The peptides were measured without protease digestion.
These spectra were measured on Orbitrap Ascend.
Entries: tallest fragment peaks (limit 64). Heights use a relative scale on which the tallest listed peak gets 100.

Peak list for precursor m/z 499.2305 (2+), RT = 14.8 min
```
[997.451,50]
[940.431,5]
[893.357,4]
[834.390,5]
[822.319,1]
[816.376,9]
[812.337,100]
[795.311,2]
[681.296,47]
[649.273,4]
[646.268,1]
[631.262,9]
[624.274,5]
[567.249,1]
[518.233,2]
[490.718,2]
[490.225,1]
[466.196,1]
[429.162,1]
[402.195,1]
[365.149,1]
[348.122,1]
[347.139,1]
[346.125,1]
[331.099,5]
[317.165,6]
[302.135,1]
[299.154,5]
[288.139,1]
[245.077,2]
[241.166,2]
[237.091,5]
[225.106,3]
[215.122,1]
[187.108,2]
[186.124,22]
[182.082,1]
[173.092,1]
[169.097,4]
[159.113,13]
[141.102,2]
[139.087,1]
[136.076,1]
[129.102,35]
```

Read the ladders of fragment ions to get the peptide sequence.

The precursor is at m/z 499.2305, its charge is 2+, and its neutral mass is 996.446 Da.

y ladder, read from the C-terminal end, beginning with water plus a proton (19.018):
y1 182.082: +163.064 = Y
y? 567.249: +385.167 = a gap of unknown composition
y? 624.274: +57.025 = G
y? 681.296: +57.022 = G
y? 812.337: +131.041 = M
y? 940.431: +128.094 = K
How far from the last y ion to MH+? 57.02 = G

b ions, from the N-terminus, starting at a proton (1.007):
b2 186.124: +185.117 = a gap consistent with G + K
b3 317.165: +131.041 = M
b? 816.376: +499.211 = a gap of unknown composition
Between the last b ion and the whole peptide (MH+ - H2O): 163.07 = Y

These steps get as far as GKMGG<gap 385.167>Y, leaving the gaps open.

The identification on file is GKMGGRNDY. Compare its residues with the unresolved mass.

- RND: calculated 385.171, observed 385.167
The whole peptide comes to 996.445 Da, against 996.446 measured.

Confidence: 99%
Ions assigned: y1 = 182.082, y4 = 567.249, y5 = 624.274, y6 = 681.296, y7 = 812.337, y8 = 940.431, b2 = 186.124, b3 = 317.165, b8 = 816.376, y7-NH3 = 795.311, b2-NH3 = 169.097, b3-H2O = 299.154, parent-H2O++ = 490.225, parent-NH3++ = 490.718, parent = 997.451, int. MGGR = 402.195, imm Y = 136.076